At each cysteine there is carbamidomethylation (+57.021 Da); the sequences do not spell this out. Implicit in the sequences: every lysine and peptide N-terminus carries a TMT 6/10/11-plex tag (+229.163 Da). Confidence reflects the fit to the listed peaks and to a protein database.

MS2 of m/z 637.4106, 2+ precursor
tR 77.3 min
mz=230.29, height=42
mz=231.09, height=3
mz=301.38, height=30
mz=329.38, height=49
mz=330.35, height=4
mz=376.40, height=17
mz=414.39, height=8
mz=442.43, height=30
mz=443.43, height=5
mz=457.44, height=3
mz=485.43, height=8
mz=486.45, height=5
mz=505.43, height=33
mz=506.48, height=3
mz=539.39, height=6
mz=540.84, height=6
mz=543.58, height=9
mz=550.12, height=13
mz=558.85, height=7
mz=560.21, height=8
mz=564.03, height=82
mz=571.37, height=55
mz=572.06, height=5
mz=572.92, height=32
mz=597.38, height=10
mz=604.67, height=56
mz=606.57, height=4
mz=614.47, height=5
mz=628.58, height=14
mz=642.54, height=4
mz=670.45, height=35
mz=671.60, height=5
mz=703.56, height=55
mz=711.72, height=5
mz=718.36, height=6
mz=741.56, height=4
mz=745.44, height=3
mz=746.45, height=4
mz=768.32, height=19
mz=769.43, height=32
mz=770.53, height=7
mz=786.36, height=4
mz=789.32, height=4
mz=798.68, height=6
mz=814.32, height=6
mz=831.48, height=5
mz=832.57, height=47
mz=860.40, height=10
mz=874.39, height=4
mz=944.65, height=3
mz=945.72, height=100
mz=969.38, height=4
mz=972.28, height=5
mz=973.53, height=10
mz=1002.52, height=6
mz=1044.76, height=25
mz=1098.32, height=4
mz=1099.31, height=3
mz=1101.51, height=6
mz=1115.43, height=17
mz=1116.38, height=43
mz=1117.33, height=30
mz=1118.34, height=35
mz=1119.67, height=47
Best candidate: VLEVVKE [0.70]; alternatively VIEVVEK [0.15]
Another sequence also explains some of the peaks.
Neutral mass: 1272.807 Da
Identified fragments for the leading candidate: 945.72 -> y6+, 564.03 -> b6++, 604.67 -> y3+, 703.56 -> y4+, 571.37 -> b3+, 329.38 -> b1+, 832.57 -> y5+, 670.45 -> b4+, 505.43 -> y2+, 301.38 -> a1+, 442.43 -> b2+, 628.58 -> parent-H2O++, 543.58 -> a3+, 414.39 -> a2+, 443.43 -> b2+ M+1, 671.60 -> b4+ M+1, 642.54 -> a4+, 741.56 -> a5+, 506.48 -> y2+ M+1

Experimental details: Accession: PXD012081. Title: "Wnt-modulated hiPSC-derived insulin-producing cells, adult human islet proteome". The analysed material came from Homo sapiens. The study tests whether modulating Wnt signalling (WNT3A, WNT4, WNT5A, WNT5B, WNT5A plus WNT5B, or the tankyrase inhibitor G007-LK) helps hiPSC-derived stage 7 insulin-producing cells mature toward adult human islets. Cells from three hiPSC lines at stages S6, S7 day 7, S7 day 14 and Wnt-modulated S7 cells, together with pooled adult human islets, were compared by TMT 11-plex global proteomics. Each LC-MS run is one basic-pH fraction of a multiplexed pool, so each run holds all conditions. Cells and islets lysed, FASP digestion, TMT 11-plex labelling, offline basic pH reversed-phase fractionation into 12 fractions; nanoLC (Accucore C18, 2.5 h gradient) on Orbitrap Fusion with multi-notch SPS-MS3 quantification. Conditions of this sample: run type: fraction series; material: hiPSC-derived pancreatic endocrine cells and adult pancreatic islets (mixed in TMT pool); extract: basic pH reversed-phase peptide fraction. Proteins were cut into peptides with trypsin. Setup: Orbitrap Fusion, CID. Fragment masses are of low resolution, good to about 0.5 m/z.